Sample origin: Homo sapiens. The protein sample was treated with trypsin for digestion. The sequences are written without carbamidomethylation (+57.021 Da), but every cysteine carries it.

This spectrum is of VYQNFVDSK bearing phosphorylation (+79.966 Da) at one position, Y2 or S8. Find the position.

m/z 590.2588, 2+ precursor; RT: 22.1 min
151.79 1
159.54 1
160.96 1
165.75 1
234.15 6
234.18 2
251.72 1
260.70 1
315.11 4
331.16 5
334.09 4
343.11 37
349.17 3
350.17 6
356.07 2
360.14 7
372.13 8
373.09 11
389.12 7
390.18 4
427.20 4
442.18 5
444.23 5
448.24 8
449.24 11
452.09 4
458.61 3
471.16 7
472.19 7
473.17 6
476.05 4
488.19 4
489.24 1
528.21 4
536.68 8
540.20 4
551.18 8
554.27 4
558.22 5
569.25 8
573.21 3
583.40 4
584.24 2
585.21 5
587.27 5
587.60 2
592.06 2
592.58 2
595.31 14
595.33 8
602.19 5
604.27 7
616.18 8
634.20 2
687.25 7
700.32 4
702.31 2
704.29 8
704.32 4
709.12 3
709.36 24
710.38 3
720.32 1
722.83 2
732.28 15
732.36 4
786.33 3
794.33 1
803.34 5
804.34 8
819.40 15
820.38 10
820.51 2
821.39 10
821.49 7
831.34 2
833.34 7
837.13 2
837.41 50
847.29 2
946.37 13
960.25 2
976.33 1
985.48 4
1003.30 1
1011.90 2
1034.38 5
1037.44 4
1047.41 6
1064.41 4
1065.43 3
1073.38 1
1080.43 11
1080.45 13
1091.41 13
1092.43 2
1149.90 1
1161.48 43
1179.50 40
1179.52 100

The ion evidence from b2 at 343.11, y6 at 709.36 and y7 at 837.41 matches a modified Y2 and not a modification on S8. Modification site Y2, peptide VY(+79.97)QNFVDSK.

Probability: 0.99
What each peak is: a2 at 315.11, y3-H2O at 331.16, b2 at 343.11, y3 at 349.17, int(QNF) at 390.18, y4 at 448.24, b3 at 471.16, int(QNFV) at 489.24, b4 at 585.21, y5 at 595.31, a5 at 704.29, y6 at 709.36, b5 at 732.28, y7-H2O at 819.40, y7-NH3 at 820.38, b6 at 831.34, y7 at 837.41, b7 at 946.37, y8 at 1080.43